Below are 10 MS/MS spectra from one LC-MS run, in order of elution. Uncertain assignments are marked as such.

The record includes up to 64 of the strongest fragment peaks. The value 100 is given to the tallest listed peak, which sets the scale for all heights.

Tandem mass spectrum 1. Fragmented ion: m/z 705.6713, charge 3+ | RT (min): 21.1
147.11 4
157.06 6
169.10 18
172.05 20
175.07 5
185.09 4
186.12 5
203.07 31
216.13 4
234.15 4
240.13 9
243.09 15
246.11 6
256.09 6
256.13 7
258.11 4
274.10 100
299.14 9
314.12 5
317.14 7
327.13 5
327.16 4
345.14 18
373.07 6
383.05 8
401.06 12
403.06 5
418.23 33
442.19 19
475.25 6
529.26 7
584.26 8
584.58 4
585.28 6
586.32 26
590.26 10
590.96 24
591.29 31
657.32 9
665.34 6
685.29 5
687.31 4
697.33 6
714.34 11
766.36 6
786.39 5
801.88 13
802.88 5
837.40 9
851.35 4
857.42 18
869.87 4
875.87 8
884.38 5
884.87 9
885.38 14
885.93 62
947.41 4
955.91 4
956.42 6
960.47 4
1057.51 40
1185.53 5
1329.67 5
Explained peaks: 147.11 -> y1 +K | 234.15 -> y2 +S | 418.23 -> y4 +PS | 586.32 -> y6 +PA | 960.47 -> y10 | 1057.51 -> y11 +P | 529.26 -> y11^2 | 1329.67 -> y13 +SK[Carbamidomethyl] | 665.34 -> y13^2 | 766.36 -> y15^2 +SD | 801.88 -> y16^2 +A | 837.40 -> y17^2 +A | 885.93 -> y18^2 +P | 203.07 -> b2 +SD | 274.10 -> b3 +A | 345.14 -> b4 +A | 442.19 -> b5 +P | 216.13 -> y2-18 | 714.34 -> y14-17^2 | 256.09 -> b3-18 | 327.13 -> b4-18 | 175.07 -> a2 | 246.11 -> a3 | 317.14 -> a4 | 169.10 -> internal-AP | 185.09 -> internal-PS | 240.13 -> internal-AAP | 256.13 -> internal-APS | 258.11 -> internal-DAA | 327.16 -> internal-PAAS
Peptide: SDAAPAASDSK[Carbamidomethyl]PSSAEPAPSSK
Conf.: 70%
Runners-up: something else (30%)

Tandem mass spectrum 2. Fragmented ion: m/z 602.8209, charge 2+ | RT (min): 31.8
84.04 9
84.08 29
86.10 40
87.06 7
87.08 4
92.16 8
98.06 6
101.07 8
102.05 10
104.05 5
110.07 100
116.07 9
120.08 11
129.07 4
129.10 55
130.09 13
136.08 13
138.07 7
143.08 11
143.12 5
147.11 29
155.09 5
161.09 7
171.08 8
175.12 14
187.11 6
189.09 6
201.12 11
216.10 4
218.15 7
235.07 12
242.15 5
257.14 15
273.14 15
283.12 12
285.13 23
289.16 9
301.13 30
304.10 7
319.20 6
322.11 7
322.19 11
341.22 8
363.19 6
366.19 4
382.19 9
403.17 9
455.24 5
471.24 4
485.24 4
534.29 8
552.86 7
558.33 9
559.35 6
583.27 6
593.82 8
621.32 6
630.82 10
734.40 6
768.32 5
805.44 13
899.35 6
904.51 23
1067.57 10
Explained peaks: 147.11 -> y1 +K | 218.15 -> y2 +A | 319.20 -> y3 +T | 534.29 -> y5 +TN | 621.32 -> y6 +S | 734.40 -> y7 +L | 805.44 -> y8 +A | 904.51 -> y9 +V | 301.13 -> b2 +H[Oxidation]F | 471.24 -> b4 +VA | 129.10 -> y1-18 | 130.09 -> y1-17 | 201.12 -> y2-17 | 283.12 -> b2-18 | 382.19 -> b3-18 | 485.24 -> b9-18^2 | 273.14 -> a2 | 593.82 -> parent-18^2 | 161.09 -> internal-ST-28 | 171.08 -> internal-ST-18 | 189.09 -> internal-ST | 216.10 -> internal-TN | 84.08 -> imm(K-17) | 86.10 -> imm(L/I) | 87.06 -> imm(N) | 110.07 -> imm(H) | 120.08 -> imm(F)
Peptide: H[Oxidation]FVALSTNTAK
Conf.: 35%
Runners-up: something else (65%)

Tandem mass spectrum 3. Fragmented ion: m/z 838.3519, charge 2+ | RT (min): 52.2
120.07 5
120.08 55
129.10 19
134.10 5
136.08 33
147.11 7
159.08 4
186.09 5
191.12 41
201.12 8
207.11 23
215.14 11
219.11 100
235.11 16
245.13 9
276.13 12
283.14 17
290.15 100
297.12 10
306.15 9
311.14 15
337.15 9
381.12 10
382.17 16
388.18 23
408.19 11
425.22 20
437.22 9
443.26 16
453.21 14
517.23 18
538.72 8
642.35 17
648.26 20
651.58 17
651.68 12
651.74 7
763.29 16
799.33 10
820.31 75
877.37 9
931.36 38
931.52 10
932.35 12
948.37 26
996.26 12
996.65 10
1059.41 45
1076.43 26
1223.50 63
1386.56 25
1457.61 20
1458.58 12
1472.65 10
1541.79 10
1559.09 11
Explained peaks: 147.11 -> y1 +K | 388.18 -> y4 +SN[Ammonia-loss]G | 517.23 -> y5 +E | 648.26 -> y6 +M | 763.29 -> y7 +D | 820.31 -> y8 +G | 948.37 -> y9 +Q | 1076.43 -> y10 +Q | 538.72 -> y10^2 | 1223.50 -> y11 +F | 1386.56 -> y12 +Y | 1457.61 -> y13 +A | 219.11 -> b2 +FA | 290.15 -> b3 +A | 453.21 -> b4 +Y | 129.10 -> y1-18 | 1059.41 -> y10-17 | 191.12 -> a2 | 425.22 -> a4 | 186.09 -> internal-QG | 207.11 -> internal-AY-28 | 235.11 -> internal-AY | 276.13 -> internal-FQ | 283.14 -> internal-YF-28 | 306.15 -> internal-AAY | 311.14 -> internal-YF | 382.17 -> internal-AYF | 120.08 -> imm(F) | 136.08 -> imm(Y)
Peptide: FAAYFQQGDMESN[Ammonia-loss]GK
Conf.: 70%
Runners-up: something else (30%)

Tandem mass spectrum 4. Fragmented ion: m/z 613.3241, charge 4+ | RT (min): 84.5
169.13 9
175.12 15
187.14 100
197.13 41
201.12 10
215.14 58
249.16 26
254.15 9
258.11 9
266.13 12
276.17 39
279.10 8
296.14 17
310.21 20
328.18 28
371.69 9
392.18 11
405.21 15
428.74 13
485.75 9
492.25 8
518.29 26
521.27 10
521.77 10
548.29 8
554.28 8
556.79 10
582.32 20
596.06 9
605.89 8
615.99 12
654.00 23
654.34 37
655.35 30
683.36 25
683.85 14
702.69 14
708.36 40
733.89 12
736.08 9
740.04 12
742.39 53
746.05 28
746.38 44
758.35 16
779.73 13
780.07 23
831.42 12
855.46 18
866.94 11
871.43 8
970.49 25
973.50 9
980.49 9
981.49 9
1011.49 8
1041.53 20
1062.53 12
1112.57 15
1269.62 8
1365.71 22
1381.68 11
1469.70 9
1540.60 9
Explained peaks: 175.12 -> y1 +R | 276.17 -> y2 +T | 405.21 -> y3 +E | 518.29 -> y4 +I | 655.35 -> y5 +H | 328.18 -> y5^2 | 742.39 -> y6 +S | 371.69 -> y6^2 | 855.46 -> y7 +L | 970.49 -> y8 +D | 485.75 -> y8^2 | 1041.53 -> y9 +A | 521.27 -> y9^2 | 1112.57 -> y10 +A | 556.79 -> y10^2 | 1365.71 -> y13 +PGV | 683.36 -> y13^2 | 733.89 -> y14^2 +T | 554.28 -> y15^3 +H[Carbamidomethyl] | 980.49 -> y18^2 +DIA | 654.00 -> y18^3 | 708.36 -> y19^3 +Y | 746.05 -> y20^3 +L | 779.73 -> y21^3 +T | 215.14 -> b2 +LT | 197.13 -> b2-18 | 310.21 -> b3-18 | 187.14 -> a2 | 201.12 -> internal-LS | 254.15 -> internal-PGV | 258.11 -> internal-AAD | 266.13 -> internal-AH[Carbamidomethyl] | 279.10 -> internal-YD | 296.14 -> internal-H[Carbamidomethyl]T | 392.18 -> internal-LYD | 521.77 -> y9^2+i | 654.34 -> y18^3+i | 746.38 -> y20^3+i | 780.07 -> y21^3+i
Peptide: LTLYDIAH[Carbamidomethyl]TPGVAADLSHIETR
Conf.: 70%
Runners-up: something else (30%)

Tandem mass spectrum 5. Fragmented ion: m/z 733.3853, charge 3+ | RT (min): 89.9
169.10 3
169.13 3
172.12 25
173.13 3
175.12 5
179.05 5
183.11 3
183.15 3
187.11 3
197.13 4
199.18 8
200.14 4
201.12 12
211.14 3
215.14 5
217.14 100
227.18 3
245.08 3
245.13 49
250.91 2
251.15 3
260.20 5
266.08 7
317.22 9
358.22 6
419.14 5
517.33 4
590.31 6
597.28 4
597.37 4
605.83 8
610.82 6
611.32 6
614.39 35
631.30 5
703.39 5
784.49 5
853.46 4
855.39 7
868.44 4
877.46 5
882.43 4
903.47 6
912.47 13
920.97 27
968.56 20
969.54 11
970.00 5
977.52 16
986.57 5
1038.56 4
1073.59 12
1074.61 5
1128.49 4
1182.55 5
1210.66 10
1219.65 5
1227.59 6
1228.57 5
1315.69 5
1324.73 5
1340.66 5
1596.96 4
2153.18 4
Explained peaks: 260.20 -> y2 +LK | 317.22 -> y3 +G | 517.33 -> y5 +SL | 614.39 -> y6 +P | 784.49 -> y8 +AV | 986.57 -> y9 +W[Oxidation] | 1073.59 -> y10 +S | 1210.66 -> y11 +H | 605.83 -> y11^2 | 877.46 -> y16^2 | 920.97 -> y17^2 +S | 977.52 -> y18^2 +I | 245.13 -> b2 +ML | 358.22 -> b3 +I | 597.37 -> y6-17 | 968.56 -> y9-18 | 969.54 -> y9-17 | 703.39 -> y13-17^2 | 868.44 -> y16-18^2 | 912.47 -> y17-17^2 | 217.14 -> a2 | 169.13 -> internal-VP-28 | 173.13 -> internal-IS-28 | 183.11 -> internal-IS-18 | 197.13 -> internal-VP | 199.18 -> internal-LI-28 | 201.12 -> internal-IS | 227.18 -> internal-LI | 245.08 -> internal-ED | 251.15 -> internal-LH | 419.14 -> internal-SSED
Peptide: MLISSEDVLHSW[Oxidation]AVPSLGLK
Conf.: 75%
Runners-up: something else (25%)

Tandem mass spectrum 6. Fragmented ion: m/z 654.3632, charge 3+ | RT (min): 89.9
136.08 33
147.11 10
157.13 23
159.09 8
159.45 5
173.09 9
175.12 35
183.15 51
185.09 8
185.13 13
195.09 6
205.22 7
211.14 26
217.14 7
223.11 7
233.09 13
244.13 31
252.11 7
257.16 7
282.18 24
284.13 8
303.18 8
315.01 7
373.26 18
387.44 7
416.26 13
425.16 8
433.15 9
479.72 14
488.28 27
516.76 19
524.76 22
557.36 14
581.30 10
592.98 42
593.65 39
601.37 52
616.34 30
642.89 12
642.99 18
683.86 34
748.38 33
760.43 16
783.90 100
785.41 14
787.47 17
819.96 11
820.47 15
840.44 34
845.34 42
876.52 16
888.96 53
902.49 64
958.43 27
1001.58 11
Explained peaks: 175.12 -> y1 +R | 303.18 -> y2 +Q | 416.26 -> y3 +L | 683.86 -> y12^2 | 748.38 -> y13^2 +E | 783.90 -> y14^2 +A | 840.44 -> y15^2 +L | 888.96 -> y16^2 +P | 592.98 -> y16^3 | 185.13 -> b2 +IA | 282.18 -> b3 +P | 157.13 -> a2 | 136.08 -> imm(Y)
Peptide: IAPLAEGALPYNLAELQR + a sodium ion in place of a proton (+21.982 Da) (site open)
Conf.: 40%
Runners-up: something else (60%)

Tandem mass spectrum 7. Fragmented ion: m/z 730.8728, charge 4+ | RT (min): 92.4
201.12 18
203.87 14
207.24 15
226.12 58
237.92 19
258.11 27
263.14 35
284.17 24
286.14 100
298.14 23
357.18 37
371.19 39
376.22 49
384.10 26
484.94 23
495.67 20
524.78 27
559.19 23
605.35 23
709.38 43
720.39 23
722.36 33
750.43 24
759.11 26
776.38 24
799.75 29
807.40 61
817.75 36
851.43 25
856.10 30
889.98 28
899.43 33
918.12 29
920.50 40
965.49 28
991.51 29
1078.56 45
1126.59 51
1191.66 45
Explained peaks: 284.17 -> y2 +HK | 605.35 -> y5 +LHA | 720.39 -> y6 +D | 807.40 -> y7 +S | 920.50 -> y8 +L | 1078.56 -> y10 +SA | 1191.66 -> y11 +L | 817.75 -> y24^3 | 286.14 -> b3 +VAD | 357.18 -> b4 +A | 965.49 -> b20^2 | 856.10 -> b26^3 | 226.12 -> internal-PGA | 258.11 -> internal-ADA | 371.19 -> internal-ADAL
Peptide: VADALANAAGH[Carbamidomethyl]LDDLPGALSALSDLHAHK
Conf.: 35%
Runners-up: something else (65%)

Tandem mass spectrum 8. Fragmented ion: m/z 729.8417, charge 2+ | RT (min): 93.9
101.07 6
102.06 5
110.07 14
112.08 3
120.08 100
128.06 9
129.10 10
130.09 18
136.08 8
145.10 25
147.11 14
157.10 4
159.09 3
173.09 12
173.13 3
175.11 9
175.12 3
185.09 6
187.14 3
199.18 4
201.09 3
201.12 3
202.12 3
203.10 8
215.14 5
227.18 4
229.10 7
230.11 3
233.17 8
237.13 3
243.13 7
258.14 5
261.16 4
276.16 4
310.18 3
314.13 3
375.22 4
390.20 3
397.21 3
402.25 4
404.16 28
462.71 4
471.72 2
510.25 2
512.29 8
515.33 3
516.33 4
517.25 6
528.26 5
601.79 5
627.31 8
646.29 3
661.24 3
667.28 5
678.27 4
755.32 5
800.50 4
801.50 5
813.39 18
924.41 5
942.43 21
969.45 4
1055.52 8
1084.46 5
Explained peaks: 147.11 -> y1 +K | 276.16 -> y2 +E | 375.22 -> y3 +V | 627.31 -> y5 +DH | 813.39 -> y6 +W | 942.43 -> y7 +E | 471.72 -> y7^2 | 1055.52 -> y8 +L | 528.26 -> y8^2 | 601.79 -> y9^2 +F | 404.16 -> b3 +C[Pyro-carbamidomethyl]IF | 517.25 -> b4 +L | 646.29 -> b5 +E | 1084.46 -> b8 +WDH | 129.10 -> y1-18 | 130.09 -> y1-17 | 258.14 -> y2-18 | 924.41 -> y7-18 | 462.71 -> y7-18^2 | 229.10 -> a2 | 215.14 -> internal-LE-28 | 233.17 -> internal-IF-28 | 237.13 -> internal-HV | 243.13 -> internal-LE | 261.16 -> internal-IF | 390.20 -> internal-FLE | 102.06 -> imm(E) | 110.07 -> imm(H) | 120.08 -> imm(F) | 159.09 -> imm(W)
Peptide: C[Pyro-carbamidomethyl]IFLEWDHVEK
Conf.: 75%
Runners-up: something else (25%)

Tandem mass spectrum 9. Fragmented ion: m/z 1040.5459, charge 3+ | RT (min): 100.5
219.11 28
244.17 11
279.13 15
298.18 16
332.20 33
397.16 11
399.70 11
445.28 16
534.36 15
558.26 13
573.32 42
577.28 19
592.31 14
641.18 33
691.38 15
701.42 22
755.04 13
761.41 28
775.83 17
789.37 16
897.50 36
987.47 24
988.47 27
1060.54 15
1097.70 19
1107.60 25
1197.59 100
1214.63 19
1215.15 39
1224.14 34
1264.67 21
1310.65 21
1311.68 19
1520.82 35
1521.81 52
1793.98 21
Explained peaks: 573.32 -> y5 | 701.42 -> y6 +K | 1097.70 -> y10 | 1793.98 -> y16 | 897.50 -> y16^2 | 1107.60 -> y19^2 +YQQ[Deamidated] | 1215.15 -> y21^2 +SQ | 1264.67 -> y22^2 +V | 219.11 -> b2 +AF | 332.20 -> b3 +L | 445.28 -> b4 +L | 592.31 -> b5 +M[Oxidation] | 691.38 -> b6 +V | 1197.59 -> b10 | 298.18 -> internal-PIS
Peptide: AFLLM[Oxidation]VSQYQQ[Deamidated]PQENEVAVLLKPISEK
Conf.: 40%
Runners-up: AFLLM[Oxidation]VSQYQ[Deamidated]QPQENEVAVLLKPISEK (35%); AFLLM[Oxidation]VSQ[Deamidated]YQQPQENEVAVLLKPISEK (10%); something else (15%)

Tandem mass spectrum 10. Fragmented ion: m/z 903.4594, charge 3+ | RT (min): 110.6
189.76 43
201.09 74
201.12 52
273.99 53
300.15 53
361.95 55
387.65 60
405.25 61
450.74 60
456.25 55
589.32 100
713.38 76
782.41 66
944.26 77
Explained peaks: 589.32 -> y5 | 713.38 -> y13^2 | 201.09 -> b2 +AE | 300.15 -> b3 +V
Peptide: AEVEEFSFITQLSGLTDHLPVAM[Oxidation]R isolated at M+2
Conf.: 55%
Runners-up: something else (45%)

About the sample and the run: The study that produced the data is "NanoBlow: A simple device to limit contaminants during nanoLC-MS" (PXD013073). The specimen is from Mus musculus. Experimental condition: material: brain tryptic digest; dose: 100 ng peptide injected. The peptides come from proteins digested with trypsin. Note that the data were acquired on Q Exactive with HCD fragmentation.